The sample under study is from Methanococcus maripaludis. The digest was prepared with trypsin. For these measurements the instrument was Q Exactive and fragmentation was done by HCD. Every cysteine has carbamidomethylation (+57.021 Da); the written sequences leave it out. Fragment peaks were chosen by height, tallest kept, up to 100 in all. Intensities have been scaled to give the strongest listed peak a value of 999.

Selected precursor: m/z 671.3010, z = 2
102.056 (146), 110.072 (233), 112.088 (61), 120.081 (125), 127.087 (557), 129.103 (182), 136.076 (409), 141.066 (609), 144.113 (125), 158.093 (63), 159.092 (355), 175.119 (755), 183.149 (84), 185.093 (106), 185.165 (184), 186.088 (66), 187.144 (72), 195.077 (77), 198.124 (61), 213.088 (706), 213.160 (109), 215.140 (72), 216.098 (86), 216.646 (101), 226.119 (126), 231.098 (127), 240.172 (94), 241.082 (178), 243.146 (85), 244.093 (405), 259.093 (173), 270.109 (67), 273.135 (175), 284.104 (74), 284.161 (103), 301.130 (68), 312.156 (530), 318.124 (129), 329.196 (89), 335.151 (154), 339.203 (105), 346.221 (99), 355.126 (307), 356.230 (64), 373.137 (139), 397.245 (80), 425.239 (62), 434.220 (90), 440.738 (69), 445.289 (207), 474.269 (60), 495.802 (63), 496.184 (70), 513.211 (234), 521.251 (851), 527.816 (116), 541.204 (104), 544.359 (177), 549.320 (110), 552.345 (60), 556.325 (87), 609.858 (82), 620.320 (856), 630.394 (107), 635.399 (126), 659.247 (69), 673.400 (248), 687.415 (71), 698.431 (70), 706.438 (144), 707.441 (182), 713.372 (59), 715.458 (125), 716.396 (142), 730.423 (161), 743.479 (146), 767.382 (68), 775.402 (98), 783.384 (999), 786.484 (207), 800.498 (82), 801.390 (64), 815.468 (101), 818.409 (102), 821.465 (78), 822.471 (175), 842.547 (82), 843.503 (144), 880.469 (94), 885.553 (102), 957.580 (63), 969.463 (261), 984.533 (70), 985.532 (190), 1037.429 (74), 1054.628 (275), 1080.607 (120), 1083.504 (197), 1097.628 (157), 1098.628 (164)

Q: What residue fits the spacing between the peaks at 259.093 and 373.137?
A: The peaks are 114.044 apart, matching asparagine (N) with residue mass 114.043.

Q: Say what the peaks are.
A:
m/z 783.384: y_6
m/z 620.320: y_5
m/z 521.251: y_4
m/z 175.119: y_1
m/z 136.076: Imm-Y
m/z 159.092: Imm-W
m/z 355.126: b_3-H2O
m/z 969.463: y_7
m/z 1083.504: y_8
m/z 241.082: b_2-H2O
m/z 259.093: b_2
m/z 335.151: y_2
m/z 102.056: a_1
m/z 373.137: b_3
m/z 318.124: y_2-NH3
m/z 231.098: a_2
m/z 541.204: b_4-H2O
m/z 434.220: y_3
m/z 158.093: y_1-NH3
m/z 112.088: Imm-R-NH3

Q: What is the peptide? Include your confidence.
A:
* EENWYVSVCR (confident)

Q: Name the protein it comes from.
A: Probable L-tyrosine/L-aspartate decarboxylase (mfnA, A6VIC0), residues 344 to 353.

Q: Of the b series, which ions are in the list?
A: b2 and b3.